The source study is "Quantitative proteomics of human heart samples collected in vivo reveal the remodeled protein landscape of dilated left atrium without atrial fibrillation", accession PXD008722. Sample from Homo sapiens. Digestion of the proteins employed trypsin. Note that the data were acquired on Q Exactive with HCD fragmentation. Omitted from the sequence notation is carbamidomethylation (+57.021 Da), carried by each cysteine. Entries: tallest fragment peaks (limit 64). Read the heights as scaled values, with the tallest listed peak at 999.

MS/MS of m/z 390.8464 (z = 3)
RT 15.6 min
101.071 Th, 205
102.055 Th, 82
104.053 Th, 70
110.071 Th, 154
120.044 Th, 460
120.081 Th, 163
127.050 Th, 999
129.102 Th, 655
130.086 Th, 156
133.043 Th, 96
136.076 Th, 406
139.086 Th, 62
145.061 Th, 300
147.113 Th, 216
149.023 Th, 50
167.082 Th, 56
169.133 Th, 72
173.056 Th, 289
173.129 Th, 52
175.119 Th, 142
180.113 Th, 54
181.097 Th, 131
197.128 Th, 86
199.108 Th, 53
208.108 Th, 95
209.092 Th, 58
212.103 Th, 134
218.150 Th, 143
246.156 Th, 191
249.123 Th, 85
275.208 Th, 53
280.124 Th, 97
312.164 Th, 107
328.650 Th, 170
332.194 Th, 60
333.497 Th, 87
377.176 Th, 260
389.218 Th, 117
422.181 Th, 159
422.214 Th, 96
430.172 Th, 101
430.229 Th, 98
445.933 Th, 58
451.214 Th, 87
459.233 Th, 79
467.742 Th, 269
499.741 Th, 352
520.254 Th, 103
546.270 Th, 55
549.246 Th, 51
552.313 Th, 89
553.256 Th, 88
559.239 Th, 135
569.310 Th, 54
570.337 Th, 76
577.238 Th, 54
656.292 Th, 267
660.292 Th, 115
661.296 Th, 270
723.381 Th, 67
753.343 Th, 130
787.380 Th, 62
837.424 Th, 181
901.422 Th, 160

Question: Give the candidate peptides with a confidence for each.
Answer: GDPNW(+31.99)FM(+15.99)KK (0.90)

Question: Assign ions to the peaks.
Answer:
147.113	y1
275.208	y2
569.310	y4
787.380	y5
901.422	y6
451.214	y6++
499.741	y7++
333.497	y7+++
173.056	b2
129.102	y1-H2O
130.086	y1-NH3
723.381	y5-CH4SO
837.424	y6-CH4SO
467.742	y7-CH4SO++
145.061	a2
104.053	imm. M
120.081	imm. F